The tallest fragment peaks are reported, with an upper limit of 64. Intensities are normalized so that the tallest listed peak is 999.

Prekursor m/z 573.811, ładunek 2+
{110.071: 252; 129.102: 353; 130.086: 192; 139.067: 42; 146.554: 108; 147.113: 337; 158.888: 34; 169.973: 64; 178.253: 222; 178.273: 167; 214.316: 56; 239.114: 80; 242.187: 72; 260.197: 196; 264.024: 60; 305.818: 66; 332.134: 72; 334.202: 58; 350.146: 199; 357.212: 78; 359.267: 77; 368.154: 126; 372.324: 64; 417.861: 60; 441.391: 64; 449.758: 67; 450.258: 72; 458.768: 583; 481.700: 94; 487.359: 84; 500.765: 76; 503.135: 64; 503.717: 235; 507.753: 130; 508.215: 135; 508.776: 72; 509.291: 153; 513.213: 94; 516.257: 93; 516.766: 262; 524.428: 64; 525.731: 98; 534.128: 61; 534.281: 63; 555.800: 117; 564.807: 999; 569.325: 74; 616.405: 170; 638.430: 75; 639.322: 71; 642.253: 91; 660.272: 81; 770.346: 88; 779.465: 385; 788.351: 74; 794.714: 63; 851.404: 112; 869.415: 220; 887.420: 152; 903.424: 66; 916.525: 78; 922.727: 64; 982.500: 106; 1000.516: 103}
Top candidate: ETHYEKVLK (firm)
PTMs: none
Molecular formula: C52H83N13O16
Calculated monoisotopic mass: 1145.6081 Da
Observed mass: 1145.607 Da
Order not fixed by the main ion series: none
Assigned peaks: [(147.113, "y1"), (260.197, "y2"), (359.267, "y3"), (487.359, "y4"), (616.405, "y5"), (779.465, "y6"), (916.525, "y7"), (458.768, "y7++"), (509.291, "y8++"), (368.154, "b3"), (660.272, "b5"), (788.351, "b6"), (887.420, "b7"), (1000.516, "b8"), (500.765, "b8++"), (129.102, "y1-H2O"), (130.086, "y1-NH3"), (242.187, "y2-H2O"), (449.758, "y7-H2O++"), (450.258, "y7-NH3++"), (350.146, "b3-H2O"), (513.213, "b4-H2O"), (642.253, "b5-H2O"), (770.346, "b6-H2O"), (869.415, "b7-H2O"), (982.500, "b8-H2O"), (564.807, "parent-H2O++"), (239.114, "internal TH"), (357.212, "internal EKV"), (110.071, "Imm-H")]

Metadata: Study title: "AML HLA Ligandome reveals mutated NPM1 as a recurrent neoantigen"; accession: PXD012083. The biological source of the sample is Homo sapiens. Experimental condition: clinical group: acute myeloid leukemia; extract: HLA-bound peptides (immunoprecipitation). Note that the peptides were measured with no protease digestion. Fragmentation mode: HCD.